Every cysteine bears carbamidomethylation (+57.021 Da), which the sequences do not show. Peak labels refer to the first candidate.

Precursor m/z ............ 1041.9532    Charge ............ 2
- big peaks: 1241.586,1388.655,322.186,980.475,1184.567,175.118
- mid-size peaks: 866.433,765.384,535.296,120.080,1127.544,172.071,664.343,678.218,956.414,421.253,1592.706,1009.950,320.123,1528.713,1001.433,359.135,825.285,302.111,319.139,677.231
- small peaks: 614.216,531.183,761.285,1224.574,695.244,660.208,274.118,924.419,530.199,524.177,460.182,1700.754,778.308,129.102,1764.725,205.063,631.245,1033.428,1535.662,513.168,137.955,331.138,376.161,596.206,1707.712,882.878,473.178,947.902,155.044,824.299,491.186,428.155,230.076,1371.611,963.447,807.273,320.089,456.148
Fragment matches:
175.118  y1 +R
322.186  y2 +F
421.253  y3 +V
535.296  y4 +N
664.343  y5 +E
765.384  y6 +T
866.433  y7 +T
980.475  y8 +N
1127.544  y9 +F
1184.567  y10 +G
1241.586  y11 +G
1388.655  y12 +F
1592.706  y14 +GM(+15.99)
882.878  y16++ +GD
956.414  y17++ +F
172.071  b2 +GN
319.139  b3 +F
376.161  b4 +G
491.186  b5 +D
695.244  b7 +GM(+15.99)
963.447  y8-NH3
1528.713  y14-CH4SO
1700.754  y16-CH4SO
924.419  y17-CH4SO++
947.902  y17-NH3++
155.044  b2-NH3
302.111  b3-NH3
359.135  b4-NH3
473.178  b5-H2O
530.199  b6-H2O
531.183  b6-NH3
631.245  b7-CH4SO
677.231  b7-H2O
678.218  b7-NH3
778.308  b8-CH4SO
824.299  b8-H2O
825.285  b8-NH3
1009.950  p-CH4SO++
1033.428  p-NH3++
205.063  GM(+15.99) internal
230.076  GDG internal
320.089  DGM(+15.99) internal
320.123  FGD internal
120.080  imm(F)
Match: GNFGDGM(+15.99)FGGFNTTENVFR
How sure: confident, 99%
Other possibilities: none close
Modified residues: oxidation on M7; Elemental formula: C91H127N25O30S; Error: +0.8 ppm; Intensity explained: 86%; Bond coverage: 16 of 18; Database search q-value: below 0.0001

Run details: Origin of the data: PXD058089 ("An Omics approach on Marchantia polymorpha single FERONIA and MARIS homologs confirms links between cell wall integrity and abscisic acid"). Taxonomy: Marchantia polymorpha. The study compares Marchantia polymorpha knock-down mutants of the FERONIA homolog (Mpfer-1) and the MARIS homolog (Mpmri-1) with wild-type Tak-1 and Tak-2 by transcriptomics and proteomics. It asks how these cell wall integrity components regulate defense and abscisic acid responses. The enzyme used for digestion was trypsin. Acquired on Q Exactive Plus with HCD.